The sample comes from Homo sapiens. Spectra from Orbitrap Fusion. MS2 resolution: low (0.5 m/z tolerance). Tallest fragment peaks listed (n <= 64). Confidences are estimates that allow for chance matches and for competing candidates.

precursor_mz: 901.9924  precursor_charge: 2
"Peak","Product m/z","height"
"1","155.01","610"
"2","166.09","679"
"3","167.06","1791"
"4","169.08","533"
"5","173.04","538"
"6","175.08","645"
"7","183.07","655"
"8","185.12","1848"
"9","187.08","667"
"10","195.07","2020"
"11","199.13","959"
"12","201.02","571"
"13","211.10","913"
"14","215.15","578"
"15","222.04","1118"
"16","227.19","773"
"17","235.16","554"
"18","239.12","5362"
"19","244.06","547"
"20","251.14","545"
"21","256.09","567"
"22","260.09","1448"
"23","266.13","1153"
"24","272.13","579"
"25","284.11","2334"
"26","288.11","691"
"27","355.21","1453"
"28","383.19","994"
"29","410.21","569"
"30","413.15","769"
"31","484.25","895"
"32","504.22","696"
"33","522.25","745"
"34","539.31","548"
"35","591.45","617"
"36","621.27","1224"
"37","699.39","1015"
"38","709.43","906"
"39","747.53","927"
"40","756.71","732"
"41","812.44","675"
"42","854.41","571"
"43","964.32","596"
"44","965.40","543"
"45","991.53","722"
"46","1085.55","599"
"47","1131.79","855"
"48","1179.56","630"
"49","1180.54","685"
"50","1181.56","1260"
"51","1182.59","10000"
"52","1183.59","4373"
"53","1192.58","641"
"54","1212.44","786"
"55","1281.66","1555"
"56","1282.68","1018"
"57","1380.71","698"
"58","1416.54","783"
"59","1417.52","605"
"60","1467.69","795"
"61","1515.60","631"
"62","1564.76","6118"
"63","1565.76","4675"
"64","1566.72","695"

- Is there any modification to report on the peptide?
  Yes, it bears a heavy SILAC label on R17.

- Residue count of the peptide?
  The peptide is 17 residues long.

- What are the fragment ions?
  185.12 y(1) | 410.21 y(3) | 1085.55 y(10) | 1182.59 y(11) | 1281.66 y(12) | 1380.71 y(13) | 1467.69 y(14) | 1564.76 y(15) | 239.12 b(2) | 522.25 b(5) | 621.27 b(6) | 167.06 y(1)-H2O | 222.04 b(2)-NH3 | 504.22 b(5)-H2O | 211.10 a(2) | 1183.59 y(11) isotope | 1282.68 y(12) isotope | 1565.76 y(15) isotope

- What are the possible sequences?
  {"THPSVVPGSIAFSLPQR[Label:13C(6)15N(4)]": "confident, 99%"}

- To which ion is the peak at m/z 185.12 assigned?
  The peak at m/z 185.12 belongs to y(1), i.e. the last residue (R), charge 1+.